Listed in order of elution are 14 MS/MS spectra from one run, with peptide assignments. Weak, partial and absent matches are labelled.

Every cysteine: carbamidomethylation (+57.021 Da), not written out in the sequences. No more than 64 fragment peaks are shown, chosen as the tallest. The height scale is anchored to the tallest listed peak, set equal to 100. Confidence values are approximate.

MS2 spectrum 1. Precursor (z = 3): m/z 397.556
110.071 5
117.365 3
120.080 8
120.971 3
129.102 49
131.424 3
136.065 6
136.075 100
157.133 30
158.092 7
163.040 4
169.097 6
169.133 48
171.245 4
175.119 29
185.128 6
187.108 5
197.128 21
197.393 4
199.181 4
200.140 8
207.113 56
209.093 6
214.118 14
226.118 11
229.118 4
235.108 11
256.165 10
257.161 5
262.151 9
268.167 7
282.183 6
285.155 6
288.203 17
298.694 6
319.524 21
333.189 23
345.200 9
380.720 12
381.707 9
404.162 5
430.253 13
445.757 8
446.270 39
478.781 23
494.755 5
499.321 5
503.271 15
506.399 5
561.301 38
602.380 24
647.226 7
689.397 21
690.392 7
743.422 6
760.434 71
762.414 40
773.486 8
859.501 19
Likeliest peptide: YAPVAKDLASR
ID confidence: 99%
Cleavages seen: 9 of 10 | Source protein: Succinate dehydrogenase [ubiquinone] flavoprotein subunit, mitochondrial (SDHA, P31040) | Position in protein: 330-340 | Order not shown by the fragments: Y1-A2
Ions assigned: Imm-Y (136.075), y7 (760.434), a2 (207.113), int. PV-CO (169.133), y4 (446.270), y5 (561.301), int. LA-CO (157.133), y1 (175.119), y9²⁺ (478.781), y3 (333.189), y9³⁺ (319.524), y6 (689.397), int. PV (197.128), y8 (859.501), y8²⁺ (430.253), y7²⁺ (380.720), b2 (235.108), y6²⁺ (345.200), y2 (262.151), int. AK (200.140), y1-NH3 (158.092), int. APV (268.167), int. LA (185.128), int. AP (169.097), int. DL (229.118)

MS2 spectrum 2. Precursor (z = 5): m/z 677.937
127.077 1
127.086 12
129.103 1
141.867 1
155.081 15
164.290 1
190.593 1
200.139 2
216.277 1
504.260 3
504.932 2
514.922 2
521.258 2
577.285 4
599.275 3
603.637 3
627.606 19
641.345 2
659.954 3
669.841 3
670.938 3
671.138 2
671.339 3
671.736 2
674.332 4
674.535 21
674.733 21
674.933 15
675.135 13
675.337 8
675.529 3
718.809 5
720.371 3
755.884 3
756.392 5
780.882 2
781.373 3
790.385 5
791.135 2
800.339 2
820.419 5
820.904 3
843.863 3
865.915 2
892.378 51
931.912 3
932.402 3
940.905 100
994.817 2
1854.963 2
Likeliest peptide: QVFKSLCREEAETPAEATGKPQRDEAGPQR
ID confidence: 60%
Ions assigned: precursor-NH3⁵⁺ (674.535), precursor-NH3⁵⁺ M+1 (674.733), precursor-NH3⁵⁺ M+2 (674.933), precursor-NH3⁵⁺ M+3 (675.135), y15²⁺ (820.419), y14²⁺ M+1 (756.392), precursor-H2O⁵⁺ (674.332), y10²⁺ (577.285), y13²⁺ (720.371), y14²⁺ (755.884), y12²⁺ (669.841), y14³⁺ (504.260), b13-NH3²⁺ (781.373), y11²⁺ (641.345), b13-H2O²⁺ (780.882), a2 (200.139)

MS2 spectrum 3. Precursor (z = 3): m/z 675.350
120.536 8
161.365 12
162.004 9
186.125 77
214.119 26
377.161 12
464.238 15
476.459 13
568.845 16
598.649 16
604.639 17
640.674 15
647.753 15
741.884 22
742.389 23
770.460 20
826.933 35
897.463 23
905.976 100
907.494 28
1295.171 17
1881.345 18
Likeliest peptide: NVGTGLCADTKHGALGSPLR
ID confidence: 90%
Cleavages seen: 5 of 19 | Source protein: Polypeptide N-acetylgalactosaminyltransferase 10 (GALNT10, Q86SR1) | Position in protein: 465-484 | Order not shown by the fragments: N1-V2, G3-T4, G5-L6, C7-K11, G13-R20
Ions assigned: y18²⁺ (905.976), a2 (186.125), y16²⁺ (826.933), y9 (907.494), b2 (214.119), y14²⁺ M+1 (742.389), y18-NH3²⁺ (897.463), y14²⁺ (741.884), y8 (770.460)

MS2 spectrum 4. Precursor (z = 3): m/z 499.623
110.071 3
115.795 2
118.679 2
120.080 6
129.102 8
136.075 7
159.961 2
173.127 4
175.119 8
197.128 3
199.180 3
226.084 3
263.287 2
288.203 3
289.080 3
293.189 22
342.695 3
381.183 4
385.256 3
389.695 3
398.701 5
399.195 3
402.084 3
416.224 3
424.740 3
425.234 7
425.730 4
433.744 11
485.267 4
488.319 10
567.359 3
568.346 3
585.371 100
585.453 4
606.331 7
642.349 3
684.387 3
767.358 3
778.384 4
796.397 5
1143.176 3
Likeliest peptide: QNQKLNSVPSILR
ID confidence: 90%
Cleavages seen: 4 of 12 | Source protein: Serine/threonine-protein phosphatase 4 regulatory subunit 3B (PPP4R3B, Q5MIZ7) | Position in protein: 686-698 | Order not shown by the fragments: Q1-V8, S10-I11
Ions assigned: y5 (585.371), y5²⁺ (293.189), y4 (488.319), y1 (175.119), b7-NH3²⁺ (398.701), b7-NH3 (796.397), y5-NH3 (568.346), y2 (288.203), b2-NH3 (226.084), int. VP (197.128), y5-H2O (567.359)

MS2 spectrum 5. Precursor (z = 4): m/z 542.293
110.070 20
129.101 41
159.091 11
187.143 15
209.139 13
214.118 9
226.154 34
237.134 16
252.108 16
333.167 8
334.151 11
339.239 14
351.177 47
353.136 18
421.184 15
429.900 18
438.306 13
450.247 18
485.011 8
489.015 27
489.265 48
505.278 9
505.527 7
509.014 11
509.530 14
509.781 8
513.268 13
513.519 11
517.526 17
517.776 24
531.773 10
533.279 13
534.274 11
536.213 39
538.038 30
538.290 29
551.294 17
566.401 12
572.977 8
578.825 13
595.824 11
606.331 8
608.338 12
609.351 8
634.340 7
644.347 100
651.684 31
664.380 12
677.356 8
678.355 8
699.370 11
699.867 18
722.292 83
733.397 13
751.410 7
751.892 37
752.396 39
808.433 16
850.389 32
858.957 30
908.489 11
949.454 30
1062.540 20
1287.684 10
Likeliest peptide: VNHVTLSQPKIVKWDRDM
ID confidence: 99%
Cleavages seen: 15 of 17 | Source protein: Beta-2-microglobulin (B2M, P61769) | Position in protein: 102-119 | Order not shown by the fragments: R16-M18
Ions assigned: y10²⁺ (644.347), y5 (722.292), y16⁴⁺ M+1 (489.265), b3 (351.177), y4 (536.213), y12²⁺ M+1 (752.396), y12²⁺ (751.892), int. PK (226.154), y6 (850.389), y16³⁺ (651.684), y14²⁺ (858.957), y7 (949.454), precursor-NH3⁴⁺ (538.038), precursor-NH3⁴⁺ M+1 (538.290), y16⁴⁺ (489.015), y17⁴⁺ M+1 (517.776), y8 (1062.540), Imm-H (110.070), y11-NH3²⁺ (699.867), y5-NH3²⁺ (353.136), y10³⁺ (429.900), b4 (450.247), b5 (551.294), y17⁴⁺ (517.526), int. HV (237.134), y13²⁺ (808.433), int. NH (252.108), y3 (421.184), int. PKI (339.239), b7-H2O (733.397), int. HV-CO (209.139), b5-H2O (533.279), int. PKIV (438.306), int. PKIVK (566.401), b6 (664.380), Imm-W (159.091), y11-H2O²⁺ (699.370), y9²⁺ (595.824), b3-NH3 (334.151), y15²⁺ (908.489), y10 (1287.684), y8²⁺ (531.773), b2 (214.118), b11²⁺ (609.351), b3-H2O (333.167), y14³⁺ (572.977), b7 (751.410)

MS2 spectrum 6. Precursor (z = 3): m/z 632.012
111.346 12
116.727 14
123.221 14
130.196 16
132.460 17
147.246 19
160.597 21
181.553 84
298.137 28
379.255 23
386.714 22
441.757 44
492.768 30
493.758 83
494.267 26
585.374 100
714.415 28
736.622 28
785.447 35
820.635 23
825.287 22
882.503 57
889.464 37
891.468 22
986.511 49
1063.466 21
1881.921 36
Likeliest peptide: LAGPGCKAGLSPAEPLLSR
ID confidence: 60%
Ions assigned: y5 (585.374), y8 (882.503), y8²⁺ (441.757), y7 (785.447), y6 (714.415), int. PAE (298.137)

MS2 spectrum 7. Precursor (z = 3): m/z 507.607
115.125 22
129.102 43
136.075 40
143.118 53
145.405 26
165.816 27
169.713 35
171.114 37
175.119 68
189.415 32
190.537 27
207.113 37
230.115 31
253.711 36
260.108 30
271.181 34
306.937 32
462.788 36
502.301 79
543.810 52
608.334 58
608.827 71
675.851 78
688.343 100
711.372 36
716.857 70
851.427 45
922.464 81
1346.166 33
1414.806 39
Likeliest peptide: VASAAAKAALEEFSR
ID confidence: 90%
Cleavages seen: 5 of 14 | Source protein: SWI/SNF complex subunit SMARCC1 (SMARCC1, Q92922) | Position in protein: 710-724 | Order not shown by the fragments: S3-K7, A9-S14
Ions assigned: y8 (922.464), y13²⁺ (675.851), y1 (175.119), a2 (143.118), y7 (851.427), b2 (171.114), y14²⁺ (711.372), int. ASA (230.115)

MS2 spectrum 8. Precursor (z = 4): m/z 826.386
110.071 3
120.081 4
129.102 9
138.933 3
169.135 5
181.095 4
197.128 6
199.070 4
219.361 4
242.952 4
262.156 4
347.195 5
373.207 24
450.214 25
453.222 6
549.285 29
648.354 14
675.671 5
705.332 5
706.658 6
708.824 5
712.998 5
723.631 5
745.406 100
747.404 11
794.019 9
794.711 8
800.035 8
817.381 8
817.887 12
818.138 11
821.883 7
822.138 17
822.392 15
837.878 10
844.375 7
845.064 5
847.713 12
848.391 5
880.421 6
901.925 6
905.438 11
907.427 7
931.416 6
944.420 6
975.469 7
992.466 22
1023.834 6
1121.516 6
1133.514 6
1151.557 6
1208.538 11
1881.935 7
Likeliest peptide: QSGTAKISFDDQHFEKFQSESCPVVGMSR
ID confidence: 90%
Cleavages seen: 9 of 28 | Source protein: Kinesin-like protein KIF1A (KIF1A, Q12756) | Position in protein: 905-933 | Order not shown by the fragments: Q1-Q18, G26-M27, S28-R29
Ions assigned: y7 (745.406), y5 (549.285), y4 (450.214), y7²⁺ (373.207), y9 (992.466), precursor-NH3⁴⁺ (822.138), precursor-NH3⁴⁺ M+1 (822.392), y6 (648.354), y8 (905.438), y11 (1208.538), b15-NH3²⁺ (837.878), b21³⁺ (800.035), precursor-H2O⁴⁺ (821.883), b17-NH3²⁺ (975.469), b16-NH3²⁺ (901.925), y8²⁺ (453.222), b11-NH3 (1133.514), int. PV (197.128), y10 (1121.516), int. PV-CO (169.135), Imm-F (120.081), b2-NH3 (199.070), y2 (262.156), Imm-H (110.071)

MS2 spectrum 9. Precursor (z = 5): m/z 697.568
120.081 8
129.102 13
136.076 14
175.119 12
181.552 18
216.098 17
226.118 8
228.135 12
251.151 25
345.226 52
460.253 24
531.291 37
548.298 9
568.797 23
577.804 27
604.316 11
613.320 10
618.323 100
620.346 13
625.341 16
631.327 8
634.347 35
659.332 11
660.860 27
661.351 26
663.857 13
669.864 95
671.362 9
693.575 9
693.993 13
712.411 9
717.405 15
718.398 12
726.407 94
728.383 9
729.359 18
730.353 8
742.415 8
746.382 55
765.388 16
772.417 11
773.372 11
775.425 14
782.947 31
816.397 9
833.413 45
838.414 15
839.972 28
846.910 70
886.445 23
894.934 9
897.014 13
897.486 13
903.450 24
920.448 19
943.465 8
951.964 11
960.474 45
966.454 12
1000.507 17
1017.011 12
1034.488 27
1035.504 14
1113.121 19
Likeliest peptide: LHNKPTFSQTIALLNIYRNPQNSSQSADGLR
ID confidence: 99%
Cleavages seen: 18 of 30 | Source protein: Splicing factor U2AF 35 kDa subunit (U2AF1, Q01081) | Position in protein: 36-66 | Order not shown by the fragments: L1-H2, N3-T10, Y17-N19, P20-Q21, G29-L30
Ions assigned: y6 (618.323), b12²⁺ (669.864), b13²⁺ (726.407), y15²⁺ (846.910), y7 (746.382), y3 (345.226), y8 (833.413), y17²⁺ (960.474), y5 (531.291), b11²⁺ (634.347), b14²⁺ (782.947), b15²⁺ (839.972), y10 (1034.488), b10²⁺ (577.804), b12-H2O²⁺ (660.860), b12-NH3²⁺ (661.351), b2 (251.151), y16²⁺ (903.450), y4 (460.253), b10-H2O²⁺ (568.797), b19²⁺ (1113.121), y9 (920.448), y7-NH3 (729.359), int. SQ (216.098), b11-H2O²⁺ (625.341), b13-H2O²⁺ (717.405), Imm-Y (136.076), y1 (175.119), int. LN (228.135), y18²⁺ (1017.011), y17-NH3²⁺ (951.964), y16-NH3²⁺ (894.934), int. PQ (226.118), Imm-F (120.081), b19³⁺ (742.415)

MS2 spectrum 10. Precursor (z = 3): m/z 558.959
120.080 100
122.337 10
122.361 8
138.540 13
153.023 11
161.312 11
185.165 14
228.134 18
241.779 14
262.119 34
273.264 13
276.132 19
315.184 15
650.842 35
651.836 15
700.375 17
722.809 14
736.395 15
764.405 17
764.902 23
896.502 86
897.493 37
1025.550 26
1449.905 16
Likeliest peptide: FGGIFQEPVSKYFR
ID confidence: 90%
Cleavages seen: 6 of 13 | Source protein: Very large A-kinase anchor protein (CRYBG3, Q68DQ2) | Position in protein: 2255-2268 | Order not shown by the fragments: F5-Q6, P8-V9, S10-R14
Ions assigned: Imm-F (120.080), y7 (896.502), y10²⁺ (650.842), b3 (262.119), y8 (1025.550), y13²⁺ M+1 (764.902), int. GGI (228.134), y13²⁺ (764.405), y5 (700.375)

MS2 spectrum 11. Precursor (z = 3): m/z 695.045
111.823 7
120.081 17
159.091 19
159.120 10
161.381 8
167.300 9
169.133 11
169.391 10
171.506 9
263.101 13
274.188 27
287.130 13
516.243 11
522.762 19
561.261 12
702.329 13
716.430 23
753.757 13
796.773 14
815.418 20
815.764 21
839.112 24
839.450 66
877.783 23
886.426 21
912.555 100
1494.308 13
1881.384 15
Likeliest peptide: IQEKTGNDWVPVTIIDVR
ID confidence: 60%
Ions assigned: y8 (912.555), b15-NH3²⁺ (839.450), y2 (274.188), y6 (716.430), b8 (886.426), Imm-W (159.091)

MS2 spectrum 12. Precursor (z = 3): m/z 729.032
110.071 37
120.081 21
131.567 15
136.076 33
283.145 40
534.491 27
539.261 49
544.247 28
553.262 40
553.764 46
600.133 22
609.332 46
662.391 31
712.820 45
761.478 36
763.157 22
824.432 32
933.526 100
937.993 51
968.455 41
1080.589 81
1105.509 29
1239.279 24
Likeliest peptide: YFIDRDGTHFGDVLNFLR
ID confidence: 90%
Cleavages seen: 7 of 17 | Source protein: BTB/POZ domain-containing protein KCTD7 (KCTD7, Q96MP8) | Position in protein: 95-112 | Order not shown by the fragments: Y1-F2, I3-D4, R5-T8, G11-D12, L14-R18
Ions assigned: y8 (933.526), y9 (1080.589), y16²⁺ (937.993), b4 (539.261), y10²⁺ (609.332), b9²⁺ M+1 (553.764), b12²⁺ (712.820), b8 (968.455), b9²⁺ (553.262), a2 (283.145), Imm-H (110.071), y6 (761.478), Imm-Y (136.076), y5 (662.391), b9 (1105.509), b9-H2O²⁺ (544.247), Imm-F (120.081)

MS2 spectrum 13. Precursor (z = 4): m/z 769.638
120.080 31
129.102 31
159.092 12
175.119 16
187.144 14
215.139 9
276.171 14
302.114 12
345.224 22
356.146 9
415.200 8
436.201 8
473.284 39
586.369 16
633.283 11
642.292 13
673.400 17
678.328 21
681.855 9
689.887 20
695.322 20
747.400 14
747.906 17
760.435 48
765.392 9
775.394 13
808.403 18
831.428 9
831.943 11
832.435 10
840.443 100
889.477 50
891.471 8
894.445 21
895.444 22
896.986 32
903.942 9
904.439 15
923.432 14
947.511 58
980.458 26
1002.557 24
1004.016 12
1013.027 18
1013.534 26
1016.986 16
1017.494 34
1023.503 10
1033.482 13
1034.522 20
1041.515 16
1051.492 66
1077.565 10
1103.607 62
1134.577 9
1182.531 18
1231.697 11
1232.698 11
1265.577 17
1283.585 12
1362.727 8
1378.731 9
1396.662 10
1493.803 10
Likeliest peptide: KFCTTGIDGAMTIWDFKTLESSIQGLR
ID confidence: 99%
Cleavages seen: 22 of 26 | Source protein: Actin-related protein 2/3 complex subunit 1A (ARPC1A, Q92747) | Position in protein: 342-368 | Order not shown by the fragments: K1-F2, T4-G6, G25-L26
Ions assigned: y14²⁺ (840.443), b10 (1051.492), y10 (1103.607), y16²⁺ (947.511), y8 (889.477), y7 (760.435), y4 (473.284), y15²⁺ (896.986), Imm-F (120.080), b9 (980.458), y17²⁺ M+1 (1013.534), y9 (1002.557), y3 (345.224), y12²⁺ (689.887), b6 (695.322), y17²⁺ (1013.027), b7 (808.403), b11 (1182.531), y6 (673.400), b12-H2O (1265.577), y13²⁺ M+1 (747.906), y5 (586.369), y1 (175.119), int. TI-CO (187.144), b2 (276.171), y13²⁺ (747.400), b8 (923.432), b10-H2O (1033.482), b12²⁺ (642.292), Imm-W (159.092), b12 (1283.585), int. WD (302.114), y17-H2O²⁺ (1004.016), y11 M+1 (1232.698), y11 (1231.697), b12-H2O²⁺ (633.283), y13 (1493.803), b13 (1396.662), precursor-NH3⁴⁺ (765.392), y20²⁺ (1134.577), y14-H2O²⁺ (831.428), int. TI (215.139), b3 (436.201), int. IWD (415.200)

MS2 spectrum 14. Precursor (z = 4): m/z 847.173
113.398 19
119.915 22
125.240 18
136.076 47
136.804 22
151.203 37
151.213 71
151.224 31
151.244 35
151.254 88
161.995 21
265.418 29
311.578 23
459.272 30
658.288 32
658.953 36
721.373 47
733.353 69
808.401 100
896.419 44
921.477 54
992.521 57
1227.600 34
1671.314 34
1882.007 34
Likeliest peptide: LNTFGDEVFNDPKVLKSYYYAISDFAVGGR
ID confidence: 60%
Ions assigned: y8 (808.401), y10 (992.521), y9 (921.477), Imm-Y (136.076), y7 (721.373), y5 (459.272)

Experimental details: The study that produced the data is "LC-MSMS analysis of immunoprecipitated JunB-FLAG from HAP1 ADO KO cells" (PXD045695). Taxonomy: Homo sapiens. Recorded for this sample: strain: HAP1; material: cells; genotype: ADO knockout, transfected with JUNB-FLAG plasmid; health: chronic myelogenous leukemia derived cell line; treatment: non-targeting control siRNA; dose: 25 nM siRNA; medium: IMDM; extract: JUNB-FLAG immunoprecipitation (Flag-Trap), Arg-C digest. Tandem mass spectra were obtained on Orbitrap Eclipse by means of HCD fragmentation.